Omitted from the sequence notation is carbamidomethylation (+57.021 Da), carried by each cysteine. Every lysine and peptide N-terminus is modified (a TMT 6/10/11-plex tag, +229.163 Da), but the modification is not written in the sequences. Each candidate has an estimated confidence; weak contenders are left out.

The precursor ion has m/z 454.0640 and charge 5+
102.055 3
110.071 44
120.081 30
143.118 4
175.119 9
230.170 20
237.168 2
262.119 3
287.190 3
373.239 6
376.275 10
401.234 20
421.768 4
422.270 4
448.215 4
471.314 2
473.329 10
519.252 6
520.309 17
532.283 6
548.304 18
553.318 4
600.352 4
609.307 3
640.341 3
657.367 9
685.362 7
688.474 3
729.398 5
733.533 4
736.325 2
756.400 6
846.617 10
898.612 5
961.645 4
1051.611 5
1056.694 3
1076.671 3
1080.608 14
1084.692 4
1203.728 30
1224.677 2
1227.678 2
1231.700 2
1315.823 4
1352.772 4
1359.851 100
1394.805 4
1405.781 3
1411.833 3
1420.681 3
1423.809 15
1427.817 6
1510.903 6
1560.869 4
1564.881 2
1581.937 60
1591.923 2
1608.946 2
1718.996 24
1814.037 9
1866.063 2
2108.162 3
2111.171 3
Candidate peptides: none found
Neutral mass: 2265.284 Da

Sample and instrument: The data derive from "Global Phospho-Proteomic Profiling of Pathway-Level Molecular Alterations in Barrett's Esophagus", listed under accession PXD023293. organism=Homo sapiens. Sample conditions: material: esophageal biopsy; multiplexed: Barrett's esophagus, paired adjacent normal and non-Barrett's control biopsies. Proteins were proteolysed with trypsin. Mass spectrometer used: Q Exactive HF-X. Where isotope peaks gave a fragment's charge, it was converted to its singly charged m/z.